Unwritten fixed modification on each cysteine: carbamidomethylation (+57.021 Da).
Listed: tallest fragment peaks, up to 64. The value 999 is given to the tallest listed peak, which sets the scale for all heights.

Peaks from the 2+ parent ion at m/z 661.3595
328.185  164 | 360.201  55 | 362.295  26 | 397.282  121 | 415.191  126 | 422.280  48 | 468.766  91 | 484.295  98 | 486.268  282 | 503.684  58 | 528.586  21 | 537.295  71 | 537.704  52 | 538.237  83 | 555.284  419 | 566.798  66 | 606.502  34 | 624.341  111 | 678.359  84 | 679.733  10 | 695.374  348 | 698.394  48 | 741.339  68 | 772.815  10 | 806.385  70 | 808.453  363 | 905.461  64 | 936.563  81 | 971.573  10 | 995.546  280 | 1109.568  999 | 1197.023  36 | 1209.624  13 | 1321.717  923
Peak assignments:
328.185  b(3)
422.280  y(3)
537.295  y(4)
555.284  y(9)++
624.341  y(5)
678.359  y(6)-NH3
695.374  y(6)
698.394  b(6)
808.453  y(7)
1109.568  y(9)
1321.717  p
Plausible peptides:
#1 IVDWLASDFKK: 99%
PTMs: none
Elemental formula: C63H96N14O17
Calculated mass: 1320.7078 Da
Precursor error: -2.5 ppm
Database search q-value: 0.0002
Residues whose order the peaks leave open: I1-V2, F9-K11

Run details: In terms of species, the sample is from Nicotiana benthamiana. Experimental condition: material: leaf; treatment: TurboID-EYFP-p14 (bait); extract: streptavidin enrichment of biotinylated proteins; dose: 200 µM biotin; time: 40 h post-infiltration plus 6 h biotin; method: timsTOF Pro 2, DDA. Enzyme used for proteolysis: trypsin.